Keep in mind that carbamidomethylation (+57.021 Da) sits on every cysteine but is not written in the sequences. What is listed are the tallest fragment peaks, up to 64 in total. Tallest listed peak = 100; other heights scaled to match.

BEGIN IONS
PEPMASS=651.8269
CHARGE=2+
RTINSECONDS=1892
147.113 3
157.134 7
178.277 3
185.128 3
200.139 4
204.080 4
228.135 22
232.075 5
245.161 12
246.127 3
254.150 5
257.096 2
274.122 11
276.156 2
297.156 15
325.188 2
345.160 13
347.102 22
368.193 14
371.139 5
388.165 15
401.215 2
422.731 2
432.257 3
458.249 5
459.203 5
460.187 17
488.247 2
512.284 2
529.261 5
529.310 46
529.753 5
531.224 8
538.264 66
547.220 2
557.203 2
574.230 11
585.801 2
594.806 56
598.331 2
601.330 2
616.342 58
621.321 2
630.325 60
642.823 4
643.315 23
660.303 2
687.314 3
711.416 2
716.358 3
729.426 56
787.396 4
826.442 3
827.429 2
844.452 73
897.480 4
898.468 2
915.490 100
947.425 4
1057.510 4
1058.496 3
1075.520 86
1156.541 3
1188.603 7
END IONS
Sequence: [Carbamyl]-ALCADLSPREK
Confidence: 80%
Could also be: -
Peak labels: 915.49 is y8, 1075.52 is y9, 844.45 is y7, 538.26 is y9^2, 616.34 is y5, 594.81 is y10^2, 729.43 is y6, 529.31 is y4, 643.32 is parent-NH3^2, 228.14 is b2, 347.10 is int CAD, 460.19 is int LCAD, 388.17 is b3, 345.16 is int LCA, 274.12 is int LC, 574.23 is b5, 1188.60 is y10, 232.08 is int CA, 529.26 is y9-H2O^2, 458.25 is y8^2, 459.20 is b4, 529.75 is y9-NH3^2, 897.48 is y8-H2O, 1057.51 is y9-H2O, 642.82 is parent-H2O^2, 200.14 is a2, 204.08 is int CA-CO, 1058.50 is y9-NH3, 826.44 is y7-H2O, 687.31 is b6, 1156.54 is b10, 246.13 is int LC-CO, 147.11 is y1, 432.26 is y3, 512.28 is y4-NH3, 827.43 is y7-NH3, 598.33 is y5-H2O, 898.47 is y8-NH3, 422.73 is y7^2, 711.42 is y6-H2O, 585.80 is y10-H2O^2, 276.16 is y2

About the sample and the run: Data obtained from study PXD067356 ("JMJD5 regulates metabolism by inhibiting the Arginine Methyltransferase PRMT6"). Species listed for the study: Homo sapiens and Mus musculus. Experimental condition: genotype: JMJD5 wild type. Protease: trypsin. Measured on Orbitrap Fusion Lumos (HCD).